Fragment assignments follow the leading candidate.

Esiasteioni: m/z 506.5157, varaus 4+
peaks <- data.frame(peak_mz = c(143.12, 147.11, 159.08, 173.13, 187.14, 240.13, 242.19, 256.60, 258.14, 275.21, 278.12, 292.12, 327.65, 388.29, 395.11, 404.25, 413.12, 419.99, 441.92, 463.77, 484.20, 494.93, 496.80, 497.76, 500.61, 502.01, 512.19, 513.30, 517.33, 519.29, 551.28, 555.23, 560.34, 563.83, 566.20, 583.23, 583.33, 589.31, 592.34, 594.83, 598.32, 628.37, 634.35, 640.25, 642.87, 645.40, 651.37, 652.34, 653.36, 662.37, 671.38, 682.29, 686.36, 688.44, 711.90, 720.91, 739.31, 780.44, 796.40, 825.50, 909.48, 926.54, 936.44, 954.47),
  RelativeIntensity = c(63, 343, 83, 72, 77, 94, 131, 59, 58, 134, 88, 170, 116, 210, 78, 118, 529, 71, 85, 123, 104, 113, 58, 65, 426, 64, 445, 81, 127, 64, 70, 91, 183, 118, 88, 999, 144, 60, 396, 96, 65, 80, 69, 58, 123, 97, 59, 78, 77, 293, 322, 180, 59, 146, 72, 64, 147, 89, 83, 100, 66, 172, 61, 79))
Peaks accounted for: {"y1": 147.11, "internal GT": 159.08, "internal VGT-H2O": 240.13, "internal IK": 242.19, "b4++": 256.60, "internal VGT": 258.14, "y2": 275.21, "b5++": 292.12, "y3": 388.29, "b3-H2O": 395.11, "b3": 413.12, "y8++": 463.77, "a4": 484.20, "precursor-H2O++++": 502.01, "b4": 512.19, "y9++": 513.30, "a5": 555.23, "y5": 560.34, "y10++": 563.83, "b5": 583.23, "y17+++": 583.33, "y11++": 592.34, "y12-NH3++": 634.35, "y12++": 642.87, "y13-H2O++": 662.37, "y13++": 671.38, "b6": 682.29, "y6": 688.44, "y14-H2O++": 711.90, "y14++": 720.91, "y7": 825.50, "y8": 926.54}
Likeliest peptide: C(+57.02)DHVAVGTGTVTHKGDIKK, 99%
Mods: carbamidomethylation on C1
Formula: C85H143N27O28S
Calculated monoisotopic mass: 2022.0317 Da
Precursor mass error: +1.0 ppm
Stretches of unproven order: C1-D2, G15-D16

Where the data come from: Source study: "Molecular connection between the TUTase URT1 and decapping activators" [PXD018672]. Species: Arabidopsis thaliana. Arabidopsis plants expressing tagged URT1 or a mutant form (m1URT1) were used for immunoprecipitation with formaldehyde crosslinking, followed by LC-MS/MS to find URT1 interacting proteins. Tagged-URT1 pull-downs were compared with control pull-downs from Col-0 or GFP-only plants.